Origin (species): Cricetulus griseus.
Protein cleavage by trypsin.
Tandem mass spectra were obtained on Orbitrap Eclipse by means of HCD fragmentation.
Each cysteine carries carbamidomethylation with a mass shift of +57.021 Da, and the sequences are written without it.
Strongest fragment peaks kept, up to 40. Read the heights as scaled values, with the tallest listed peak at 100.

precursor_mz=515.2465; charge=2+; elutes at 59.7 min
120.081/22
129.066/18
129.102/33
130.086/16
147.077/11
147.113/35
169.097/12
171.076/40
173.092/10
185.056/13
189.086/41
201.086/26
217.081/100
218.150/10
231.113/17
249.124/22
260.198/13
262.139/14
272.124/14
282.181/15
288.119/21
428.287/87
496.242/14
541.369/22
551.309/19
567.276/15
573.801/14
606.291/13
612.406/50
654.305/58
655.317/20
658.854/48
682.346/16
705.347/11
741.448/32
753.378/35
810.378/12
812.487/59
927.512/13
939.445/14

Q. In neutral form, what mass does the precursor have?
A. Subtract 1.00728 from the m/z and multiply the result by 2: 1028.478 Da.

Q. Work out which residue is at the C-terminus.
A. Lysine (K)

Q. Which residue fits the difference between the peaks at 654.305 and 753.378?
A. gap=99.073; residue=valine (V); residue mass=99.068

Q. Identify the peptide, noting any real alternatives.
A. EFVSASFDK (high, 99%)

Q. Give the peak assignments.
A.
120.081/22 [imm(F)]
129.066/18 [?]
129.102/33 [y(1)-H2O]
130.086/16 [y(1)-NH3]
147.077/11 [?]
147.113/35 [y(1)]
169.097/12 [?]
171.076/40 [?]
173.092/10 [?]
185.056/13 [?]
189.086/41 [?]
201.086/26 [?]
217.081/100 [?]
218.150/10 [?]
231.113/17 [?]
249.124/22 [a(2)]
260.198/13 [?]
262.139/14 [y(2)]
272.124/14 [?]
282.181/15 [?]
288.119/21 [?]
428.287/87 [?]
496.242/14 [y(4)]
541.369/22 [?]
551.309/19 [?]
567.276/15 [y(5)]
573.801/14 [?]
606.291/13 [?]
612.406/50 [?]
654.305/58 [y(6)]
655.317/20 [?]
658.854/48 [?]
682.346/16 [?]
705.347/11 [?]
741.448/32 [?]
753.378/35 [y(7)]
810.378/12 [?]
812.487/59 [?]
927.512/13 [?]
939.445/14 [?]
Probable co-eluting peptide: TDAEALPALK [z=2] - 217.081 is b(2), 260.198 is y(2), 288.119 is b(3), 428.287 is y(4), 541.369 is y(5), 612.406 is y(6), 741.448 is y(7), 812.487 is y(8), 927.512 is y(9)